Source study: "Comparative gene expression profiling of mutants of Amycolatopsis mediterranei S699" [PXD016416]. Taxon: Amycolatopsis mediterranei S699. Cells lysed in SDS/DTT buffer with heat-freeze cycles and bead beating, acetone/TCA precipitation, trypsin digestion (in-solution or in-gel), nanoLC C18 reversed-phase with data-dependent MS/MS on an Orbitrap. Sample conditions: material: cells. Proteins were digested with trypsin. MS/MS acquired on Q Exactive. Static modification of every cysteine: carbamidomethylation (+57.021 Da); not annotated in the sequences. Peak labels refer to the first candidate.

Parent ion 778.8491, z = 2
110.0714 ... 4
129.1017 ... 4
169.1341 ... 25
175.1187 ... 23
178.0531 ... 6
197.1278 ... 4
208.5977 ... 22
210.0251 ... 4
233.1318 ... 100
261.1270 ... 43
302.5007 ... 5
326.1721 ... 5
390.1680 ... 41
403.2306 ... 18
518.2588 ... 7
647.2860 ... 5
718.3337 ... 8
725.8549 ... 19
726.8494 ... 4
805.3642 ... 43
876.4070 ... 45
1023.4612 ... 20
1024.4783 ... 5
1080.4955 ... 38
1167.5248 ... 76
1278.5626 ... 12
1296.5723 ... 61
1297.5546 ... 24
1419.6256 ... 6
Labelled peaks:
| m/z | ion |
|---|---|
| 233.1318 | a(2) |
| 1167.5248 | y(11) |
| 1296.5723 | y(12) |
| 876.4070 | y(8) |
| 261.1270 | b(2) |
| 805.3642 | y(7) |
| 390.1680 | b(3) |
| 1080.4955 | y(10) |
| 175.1187 | y(1) |
| 1023.4612 | y(9) |
| 403.2306 | y(3) |
| 1278.5626 | y(12)-H2O |
| 718.3337 | y(6) |
| 518.2588 | y(4) |
| 326.1721 | b(3)-CH4SO |
| 197.1278 | b(2)-CH4SO |
First choice: M(+15.99)IESGFASAEDIDR
Estimated confidence: almost certain, 99%
Other contenders: n/a
Modified residues: oxidation on M1
Calculated mass: 1555.6824 Da
Precursor mass error: +0.8 ppm
Matched intensity: 80%
Cleavages seen: 10 of 13
Protein's organism: Amycolatopsis mediterranei